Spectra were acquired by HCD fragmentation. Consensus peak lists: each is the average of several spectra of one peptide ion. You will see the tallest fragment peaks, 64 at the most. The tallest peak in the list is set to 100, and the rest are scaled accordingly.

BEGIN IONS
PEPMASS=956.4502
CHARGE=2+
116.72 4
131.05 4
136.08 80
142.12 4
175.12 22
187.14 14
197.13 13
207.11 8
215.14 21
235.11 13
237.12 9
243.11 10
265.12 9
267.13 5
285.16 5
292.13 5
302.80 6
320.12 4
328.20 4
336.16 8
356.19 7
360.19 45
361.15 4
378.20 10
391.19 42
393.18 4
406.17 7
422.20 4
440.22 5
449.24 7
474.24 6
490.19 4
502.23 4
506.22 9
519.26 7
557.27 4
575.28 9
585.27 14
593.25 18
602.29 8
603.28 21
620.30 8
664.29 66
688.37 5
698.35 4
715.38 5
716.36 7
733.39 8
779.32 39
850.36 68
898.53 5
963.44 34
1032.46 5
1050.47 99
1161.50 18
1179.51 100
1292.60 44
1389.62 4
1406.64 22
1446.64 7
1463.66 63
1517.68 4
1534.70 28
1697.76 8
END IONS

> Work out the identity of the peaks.
y1 +R (175.12), y3 +SE (391.19), y4 +D (506.22), y5 +S (593.25), y6 +A (664.29), y7 +D (779.32), y8 +A (850.36), y9 +L (963.44), y10 +S (1050.47), y11 +E (1179.51), y12 +L (1292.60), y14 +GN (1463.66), y15 +A (1534.70), y16 +Y (1697.76), b2 +LT (215.14), b3 +Y (378.20), b4 +A (449.24), b6 +GN (620.30), b7 +L (733.39), y10-18 (1032.46), y11-18 (1161.50), y14-17 (1446.64), y15-17 (1517.68), b2-18 (197.13), b3-18 (360.19), b6-18 (602.29), b6-17 (603.28), b7-18 (715.38), b7-17 (716.36), a2 (187.14), int. YA-28 (207.11), int. YA (235.11), int. TY-28 (237.12), int. AGN (243.11), int. TY (265.12), int. GNL (285.16), int. YAG (292.13), int. TYA (336.16), int. AGNL (356.19), int. TYAG (393.18), int. YAGN (406.17), imm. Y (136.08)

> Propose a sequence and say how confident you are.
LTYAGNLESLADASDSER
Estimated confidence: 99%

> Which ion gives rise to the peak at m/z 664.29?
Identity of m/z 664.29: y6 - the last 6 residues (ASDSER), charge 1+.

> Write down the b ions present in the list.
b2, b3, b4, b6 and b7.

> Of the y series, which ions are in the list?
y1, y3, y4, y5, y6, y7, y8, y9, y10, y11, y12, y14, y15 and y16.